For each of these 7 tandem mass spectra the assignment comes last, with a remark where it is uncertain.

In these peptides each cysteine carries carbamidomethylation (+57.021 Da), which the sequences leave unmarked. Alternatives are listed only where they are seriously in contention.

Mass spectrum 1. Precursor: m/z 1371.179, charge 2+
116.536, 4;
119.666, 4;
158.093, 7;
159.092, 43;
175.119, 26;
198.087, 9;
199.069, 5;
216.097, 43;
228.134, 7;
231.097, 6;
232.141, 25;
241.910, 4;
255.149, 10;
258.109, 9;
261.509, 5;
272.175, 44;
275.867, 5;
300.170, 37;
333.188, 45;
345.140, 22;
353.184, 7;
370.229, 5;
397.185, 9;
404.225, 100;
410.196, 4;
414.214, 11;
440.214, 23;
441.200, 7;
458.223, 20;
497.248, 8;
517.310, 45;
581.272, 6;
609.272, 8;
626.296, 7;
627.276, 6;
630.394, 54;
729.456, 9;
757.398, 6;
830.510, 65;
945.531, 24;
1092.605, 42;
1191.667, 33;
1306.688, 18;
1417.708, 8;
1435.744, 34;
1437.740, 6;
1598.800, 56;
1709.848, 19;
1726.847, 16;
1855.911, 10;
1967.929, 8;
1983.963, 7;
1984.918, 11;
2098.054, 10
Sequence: WLNTELQEQYEDVFDTVLLATGR via the M+1 peak
Confidence: 0.99
Alternative assignments: none found
Molecular formula: C123H186N30O41
Fragment annotation: {"y1 +R": 175.119, "y2 +G": 232.141, "y3 +T": 333.188, "y4 +A": 404.225, "y5 +L": 517.310, "y6 +L": 630.394, "y7 +V": 729.456, "y8 +T": 830.510, "y9 +D": 945.531, "y10 +F": 1092.605, "y11 +V": 1191.667, "y12 +D": 1306.688, "y13 +E": 1435.744, "y14 +Y": 1598.800, "y15 +Q": 1726.847, "y16 +E": 1855.911, "y17 +Q": 1983.963, "b2 +WL": 300.170, "b3 +N": 414.214, "y1-NH3": 158.093, "y15-NH3": 1709.848, "b3-NH3": 397.185, "b4-H2O": 497.248, "b5-H2O": 626.296, "b5-NH3": 627.276, "a2": 272.175, "internal-NT-H2O": 198.087, "internal-NT": 216.097, "internal-LN": 228.134, "internal-TE": 231.097, "internal-QE": 258.109, "internal-NTE": 345.140, "internal-LNTE": 458.223, "imm W": 159.092}

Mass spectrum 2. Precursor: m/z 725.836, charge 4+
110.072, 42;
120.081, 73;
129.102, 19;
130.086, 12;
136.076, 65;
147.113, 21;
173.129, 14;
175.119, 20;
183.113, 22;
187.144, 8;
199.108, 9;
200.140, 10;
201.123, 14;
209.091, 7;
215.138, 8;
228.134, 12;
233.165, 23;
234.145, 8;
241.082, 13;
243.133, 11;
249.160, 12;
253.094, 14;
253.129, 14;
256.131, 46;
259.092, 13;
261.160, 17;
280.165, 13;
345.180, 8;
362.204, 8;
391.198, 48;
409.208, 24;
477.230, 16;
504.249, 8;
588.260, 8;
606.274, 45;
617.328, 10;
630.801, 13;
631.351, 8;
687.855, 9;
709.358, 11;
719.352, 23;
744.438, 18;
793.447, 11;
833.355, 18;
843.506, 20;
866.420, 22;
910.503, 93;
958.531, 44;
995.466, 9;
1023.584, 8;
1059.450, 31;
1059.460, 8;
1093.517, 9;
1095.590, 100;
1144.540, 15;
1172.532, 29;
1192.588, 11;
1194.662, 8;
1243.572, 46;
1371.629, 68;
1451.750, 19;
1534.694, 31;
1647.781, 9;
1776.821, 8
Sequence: N[+0.9840]SQHLHDPEIAQYLEEEFIEDQSK
Confidence: 0.95
Alternative assignments: none found
Molecular formula: C126H186N32O47
Fragment annotation: {"y1 +K": 147.113, "y2 +S": 234.145, "y3 +Q": 362.204, "y4 +D": 477.230, "y5 +E": 606.274, "y6 +I": 719.352, "y7 +F": 866.420, "y8 +E": 995.466, "b7": 833.355, "b9 +PE": 1059.450, "b10 +I": 1172.532, "b11 +A": 1243.572, "b12 +Q": 1371.629, "b13 +Y": 1534.694, "b14 +L": 1647.781, "b15 +E": 1776.821, "y1-H2O": 129.102, "y1-NH3": 130.086, "y3-NH3": 345.180, "y5-H2O": 588.260, "a10": 1144.540, "internal-EI-CO": 215.138, "internal-FI-CO": 233.165, "internal-EE-H2O": 241.082, "internal-EI": 243.133, "internal-HD": 253.094, "internal-EE": 259.092, "internal-FI": 261.160, "imm H": 110.072, "imm F": 120.081, "imm Y": 136.076}

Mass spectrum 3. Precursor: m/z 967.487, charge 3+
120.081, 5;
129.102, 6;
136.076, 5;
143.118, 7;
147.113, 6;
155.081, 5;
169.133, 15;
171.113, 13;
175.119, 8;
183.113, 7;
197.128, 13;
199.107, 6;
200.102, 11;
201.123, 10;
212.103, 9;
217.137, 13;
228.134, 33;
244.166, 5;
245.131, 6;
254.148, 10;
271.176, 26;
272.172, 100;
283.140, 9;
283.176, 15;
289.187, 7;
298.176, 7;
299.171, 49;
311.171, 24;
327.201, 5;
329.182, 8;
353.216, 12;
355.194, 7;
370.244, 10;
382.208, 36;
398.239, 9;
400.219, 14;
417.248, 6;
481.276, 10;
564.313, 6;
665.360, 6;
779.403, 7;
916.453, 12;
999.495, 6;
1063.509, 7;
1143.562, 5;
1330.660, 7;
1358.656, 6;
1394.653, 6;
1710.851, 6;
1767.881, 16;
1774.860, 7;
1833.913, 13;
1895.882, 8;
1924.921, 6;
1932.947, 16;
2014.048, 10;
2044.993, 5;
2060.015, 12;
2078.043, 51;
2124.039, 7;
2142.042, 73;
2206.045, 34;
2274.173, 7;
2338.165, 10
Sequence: VAGAVTPVPGGVGPMTVAM[+31.9898]LM[+15.9949]HNTFQAAK
Confidence: 0.50
Alternative assignments: VAGAVTPVPGGVGPM[+31.9898]TVAMLM[+15.9949]HNTFQAAK (0.30); VAGAVTPVPGGVGPM[+31.9898]TVAM[+15.9949]LMHNTFQAAK (0.10)
Too few site-determining ions to place the modification firmly.
Fragment annotation for the first candidate: {"y1 +K": 147.113, "y3 +AA": 289.187, "y4 +Q": 417.248, "y5 +F": 564.313, "y6 +T": 665.360, "y7 +N": 779.403, "y17": 1895.882, "y21": 2206.045, "b2 +VA": 171.113, "b3 +G": 228.134, "b4 +A": 299.171, "b5 +V": 398.239, "y1-H2O": 129.102, "y2-NH3": 201.123, "y3-H2O": 271.176, "y4-NH3": 400.219, "y9-CH4SO": 999.495, "y16-CH4SO": 1774.860, "y20-CH4SO": 2044.993, "y21-CH4SO": 2142.042, "y23-CH4SO": 2338.165, "b6-H2O": 481.276, "a2": 143.118, "a5": 370.244, "internal-AGA": 200.102, "internal-PGG": 212.103, "internal-VPG": 254.148, "internal-VTP": 298.176, "internal-VPGG": 311.171, "internal-GAVT": 329.182, "imm F": 120.081}

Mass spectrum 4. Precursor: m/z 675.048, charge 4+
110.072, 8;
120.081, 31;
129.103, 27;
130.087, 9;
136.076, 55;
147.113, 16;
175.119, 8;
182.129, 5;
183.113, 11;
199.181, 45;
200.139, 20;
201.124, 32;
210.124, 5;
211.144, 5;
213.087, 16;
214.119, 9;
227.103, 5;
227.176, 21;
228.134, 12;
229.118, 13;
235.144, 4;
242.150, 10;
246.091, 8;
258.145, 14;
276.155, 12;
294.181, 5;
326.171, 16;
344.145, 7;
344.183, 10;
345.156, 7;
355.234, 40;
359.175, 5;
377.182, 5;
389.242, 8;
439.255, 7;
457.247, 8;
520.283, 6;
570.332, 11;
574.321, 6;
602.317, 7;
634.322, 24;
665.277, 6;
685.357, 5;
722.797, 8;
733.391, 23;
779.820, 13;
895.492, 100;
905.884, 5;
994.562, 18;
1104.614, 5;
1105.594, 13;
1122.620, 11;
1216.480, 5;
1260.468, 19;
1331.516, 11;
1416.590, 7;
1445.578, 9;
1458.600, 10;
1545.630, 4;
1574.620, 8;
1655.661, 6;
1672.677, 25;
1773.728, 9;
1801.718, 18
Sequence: VEDLGPEFGYDALNNEYVNMIEK, carrying a calcium ion in place of two protons (+37.947 Da) at an undetermined site
Confidence: 0.90
Alternative assignments: none found
Fragment annotation: {"y1 +K": 147.113, "y2 +E": 276.155, "y3 +I": 389.242, "y4 +M": 520.283, "y5 +N": 634.322, "y6 +V": 733.391, "y15++": 905.884, "b2 +VE": 229.118, "b3 +D": 344.145, "b11": 1260.468, "b12 +A": 1331.516, "b15 +LNN": 1672.677, "b16 +E": 1801.718, "y1-H2O": 129.103, "y1-NH3": 130.087, "y2-H2O": 258.145, "b15-NH3": 1655.661, "a2": 201.124, "a16": 1773.728, "internal-VNM": 345.156, "internal-NMI": 359.175, "internal-YVN": 377.182, "imm F": 120.081, "imm Y": 136.076}

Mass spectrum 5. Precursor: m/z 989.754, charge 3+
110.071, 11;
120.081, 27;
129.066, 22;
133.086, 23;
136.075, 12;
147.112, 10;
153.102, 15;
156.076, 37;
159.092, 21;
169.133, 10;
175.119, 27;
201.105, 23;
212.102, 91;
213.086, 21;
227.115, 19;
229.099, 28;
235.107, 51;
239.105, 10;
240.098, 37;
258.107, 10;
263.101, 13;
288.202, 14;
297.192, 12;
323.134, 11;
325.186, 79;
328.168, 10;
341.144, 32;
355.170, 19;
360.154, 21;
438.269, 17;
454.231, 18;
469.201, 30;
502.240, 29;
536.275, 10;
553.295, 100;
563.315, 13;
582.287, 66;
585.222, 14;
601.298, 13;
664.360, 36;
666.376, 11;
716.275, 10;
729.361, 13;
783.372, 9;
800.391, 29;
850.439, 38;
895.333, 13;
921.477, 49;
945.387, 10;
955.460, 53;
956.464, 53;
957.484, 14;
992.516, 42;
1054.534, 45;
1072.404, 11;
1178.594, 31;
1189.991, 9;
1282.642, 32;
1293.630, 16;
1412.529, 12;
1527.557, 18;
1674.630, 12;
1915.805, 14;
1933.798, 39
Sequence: DFPMVSIEDPFDQDDWAAWTSLTSR, carrying a calcium ion in place of two protons (+37.947 Da) at an undetermined site
Confidence: 0.40
Alternative assignments: none found
Fragment annotation: {"y1 +R": 175.119, "y5": 563.315, "y6 +T": 664.360, "y7 +W": 850.439, "y8 +A": 921.477, "y9 +A": 992.516, "y10 +W": 1178.594, "y11 +D": 1293.630, "b2 +DF": 263.101, "b3 +P": 360.154, "b9": 1072.404, "b14": 1674.630, "a2": 235.107, "internal-PMV": 328.168, "imm F": 120.081, "imm W": 159.092}

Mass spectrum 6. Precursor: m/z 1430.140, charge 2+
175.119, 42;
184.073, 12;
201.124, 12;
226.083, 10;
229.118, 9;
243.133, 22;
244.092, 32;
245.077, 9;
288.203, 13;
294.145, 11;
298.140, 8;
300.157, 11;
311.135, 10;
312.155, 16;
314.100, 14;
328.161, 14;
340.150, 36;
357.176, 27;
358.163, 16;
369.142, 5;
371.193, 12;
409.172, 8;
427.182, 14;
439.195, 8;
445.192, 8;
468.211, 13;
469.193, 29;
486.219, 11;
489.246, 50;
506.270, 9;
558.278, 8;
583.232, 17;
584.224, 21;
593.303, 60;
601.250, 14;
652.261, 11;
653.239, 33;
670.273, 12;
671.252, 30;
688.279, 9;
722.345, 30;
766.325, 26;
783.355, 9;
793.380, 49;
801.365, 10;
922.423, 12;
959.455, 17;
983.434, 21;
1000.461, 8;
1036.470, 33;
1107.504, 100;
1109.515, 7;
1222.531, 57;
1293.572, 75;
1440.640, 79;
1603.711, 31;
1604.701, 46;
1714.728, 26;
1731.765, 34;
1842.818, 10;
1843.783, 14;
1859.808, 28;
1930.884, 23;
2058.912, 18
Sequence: QDLEDSLQAQQYFADANEAESW[+31.9898]IR
Confidence: 0.90
Alternative assignments: none found
Molecular formula: C122H179N33O47
Fragment annotation: {"y1 +R": 175.119, "y2 +I": 288.203, "y3 +W[+31.9898]": 506.270, "y4 +S": 593.303, "y5 +E": 722.345, "y6 +A": 793.380, "y7 +E": 922.423, "y8 +N": 1036.470, "y9 +A": 1107.504, "y10 +D": 1222.531, "y11 +A": 1293.572, "y12 +F": 1440.640, "y13 +Y": 1603.711, "y14 +Q": 1731.765, "y15 +Q": 1859.808, "y17 +QA": 2058.912, "b2 +QD": 244.092, "b3 +L": 357.176, "b4 +E": 486.219, "b5 +D": 601.250, "b6 +S": 688.279, "b7 +L": 801.365, "b9 +QA": 1000.461, "y3-NH3": 489.246, "y14-NH3": 1714.728, "y15-NH3": 1842.818, "b2-H2O": 226.083, "b3-NH3": 340.150, "b4-H2O": 468.211, "b4-NH3": 469.193, "b5-H2O": 583.232, "b5-NH3": 584.224, "b6-H2O": 670.273, "b6-NH3": 671.252, "b7-H2O": 783.355, "b9-NH3": 983.434, "internal-SL": 201.124, "internal-DL": 229.118, "internal-LE": 243.133, "internal-ED": 245.077, "internal-QAQ": 328.161, "internal-DLE": 358.163, "internal-QYF": 439.195, "internal-LEDS": 445.192}

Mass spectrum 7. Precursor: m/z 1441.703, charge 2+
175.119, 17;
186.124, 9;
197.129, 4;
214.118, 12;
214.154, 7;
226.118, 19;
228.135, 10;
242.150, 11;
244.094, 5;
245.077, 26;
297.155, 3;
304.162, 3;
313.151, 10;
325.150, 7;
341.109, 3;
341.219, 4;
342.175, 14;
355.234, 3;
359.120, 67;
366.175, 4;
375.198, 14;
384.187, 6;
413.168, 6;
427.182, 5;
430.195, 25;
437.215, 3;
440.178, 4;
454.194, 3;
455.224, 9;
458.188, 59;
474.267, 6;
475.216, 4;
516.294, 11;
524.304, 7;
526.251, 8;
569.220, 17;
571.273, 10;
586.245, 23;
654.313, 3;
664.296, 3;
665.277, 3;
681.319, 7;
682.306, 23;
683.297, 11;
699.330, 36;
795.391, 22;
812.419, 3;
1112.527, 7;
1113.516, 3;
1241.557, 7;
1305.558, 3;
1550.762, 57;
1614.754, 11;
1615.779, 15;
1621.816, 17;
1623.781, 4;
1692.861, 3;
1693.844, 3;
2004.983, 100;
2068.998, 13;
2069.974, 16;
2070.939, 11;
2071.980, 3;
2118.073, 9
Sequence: DENVQILPQSAAPLVENM[+15.9949]FMYVAER via the M+2 peak
Confidence: 0.55
Alternative assignments: DENVQILPQSAAPLVENMFM[+15.9949]YVAER via the M+2 peak (0.45)
Too few site-determining ions to place the modification firmly.
Fragment annotation for the first candidate: {"y1 +R": 175.119, "y2 +E": 304.162, "y3 +A": 375.198, "y4 +V": 474.267, "y10": 1305.558, "y13 +PLV": 1614.754, "y18": 2068.998, "b2 +DE": 245.077, "b3 +N": 359.120, "b4 +V": 458.188, "b5 +Q": 586.245, "b6 +I": 699.330, "b7 +L": 812.419, "y10-CH4SO": 1241.557, "y13-CH4SO": 1550.762, "y18-CH4SO": 2004.983, "y19-CH4SO": 2118.073, "b3-H2O": 341.109, "b4-H2O": 440.178, "b5-NH3": 569.220, "b6-H2O": 681.319, "b6-NH3": 682.306, "b7-NH3": 795.391, "a4": 430.195, "internal-NV-CO": 186.124, "internal-NV": 214.118, "internal-QI-CO": 214.154, "internal-PQ": 226.118, "internal-VQ": 228.135, "internal-QI": 242.150, "internal-EN": 244.094, "internal-PQS": 313.151, "internal-VQI": 341.219, "internal-NVQ": 342.175, "internal-QIL": 355.234, "internal-PQSA": 384.187, "internal-PQSAA": 455.224}

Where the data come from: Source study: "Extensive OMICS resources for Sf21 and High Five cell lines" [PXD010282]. Organisms in this study: Spodoptera frugiperda and Trichoplusia ni. Protease for the digest: trypsin. These are deconvoluted peaks, so an ion of higher charge, the precursor included, can appear at its 1+ m/z.